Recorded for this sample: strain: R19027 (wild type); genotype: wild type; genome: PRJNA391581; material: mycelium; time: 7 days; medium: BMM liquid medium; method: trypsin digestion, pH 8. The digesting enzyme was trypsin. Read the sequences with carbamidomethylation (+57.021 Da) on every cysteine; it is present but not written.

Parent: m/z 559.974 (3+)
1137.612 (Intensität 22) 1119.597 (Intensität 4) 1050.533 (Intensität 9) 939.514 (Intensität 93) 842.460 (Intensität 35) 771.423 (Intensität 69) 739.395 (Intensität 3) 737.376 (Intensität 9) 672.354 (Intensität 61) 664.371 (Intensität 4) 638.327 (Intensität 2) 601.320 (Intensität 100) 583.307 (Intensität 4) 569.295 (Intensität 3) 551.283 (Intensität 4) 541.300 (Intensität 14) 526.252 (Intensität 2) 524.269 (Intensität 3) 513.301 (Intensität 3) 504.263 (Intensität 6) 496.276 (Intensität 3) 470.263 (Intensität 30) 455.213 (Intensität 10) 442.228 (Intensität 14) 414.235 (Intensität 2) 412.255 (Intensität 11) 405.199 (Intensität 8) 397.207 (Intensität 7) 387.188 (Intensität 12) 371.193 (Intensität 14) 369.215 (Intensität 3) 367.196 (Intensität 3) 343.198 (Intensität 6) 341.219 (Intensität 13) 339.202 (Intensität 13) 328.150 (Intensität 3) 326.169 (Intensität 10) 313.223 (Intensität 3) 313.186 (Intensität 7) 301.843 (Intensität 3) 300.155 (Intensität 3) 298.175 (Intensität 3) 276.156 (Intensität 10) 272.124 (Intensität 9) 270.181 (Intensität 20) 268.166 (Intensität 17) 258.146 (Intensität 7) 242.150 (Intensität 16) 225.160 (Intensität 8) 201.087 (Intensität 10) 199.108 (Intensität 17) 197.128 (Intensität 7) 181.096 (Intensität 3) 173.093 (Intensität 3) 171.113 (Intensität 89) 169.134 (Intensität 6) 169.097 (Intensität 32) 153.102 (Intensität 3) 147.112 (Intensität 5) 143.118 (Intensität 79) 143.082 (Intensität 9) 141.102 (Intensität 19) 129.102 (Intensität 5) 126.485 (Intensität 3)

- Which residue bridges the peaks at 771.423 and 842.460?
  The distance between the peaks is 71.037, which fits the residue mass of alanine (A), 71.037.

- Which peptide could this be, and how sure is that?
  AVVAAEPTPAVAPVEEK
Probability correct: 0.99

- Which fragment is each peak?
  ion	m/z
y1-H2O	129.102
internal PA-CO	141.102
internal AA	143.082
a2	143.118
y1	147.112
b2-H2O	153.102
internal PA	169.097
internal PV-CO	169.134
b2	171.113
internal AE-CO	173.093
internal PT-H2O	181.096
internal PV	197.128
internal PT	199.108
internal AE	201.087
internal VAA	242.150
y2-H2O	258.146
internal PAV	268.166
b3	270.181
internal AAE	272.124
y2	276.156
a4	313.223
internal PVE	326.169
internal EPT	328.150
internal PAVA	339.202
b4	341.219
internal PTPA	367.196
internal TPAV	369.215
internal VAAE	371.193
y3-H2O	387.188
internal APVE	397.207
y3	405.199
b5	412.255
internal PVEE	455.213
y9++	470.263
y4	504.263
a6	513.301
b6	541.300
y5-H2O	583.307
y5	601.320
y6	672.354
b8	739.395
y7	771.423
y8	842.460
y9	939.514
y11-H2O	1119.597
y11	1137.612

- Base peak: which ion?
  The identity of the m/z 601.320 peak is y5: the last 5 residues (PVEEK), charge 1+.

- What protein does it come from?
  CRAL-TRIO domain-containing protein (SMACR_03125, A0A8S8ZZQ3), residues 362 to 378.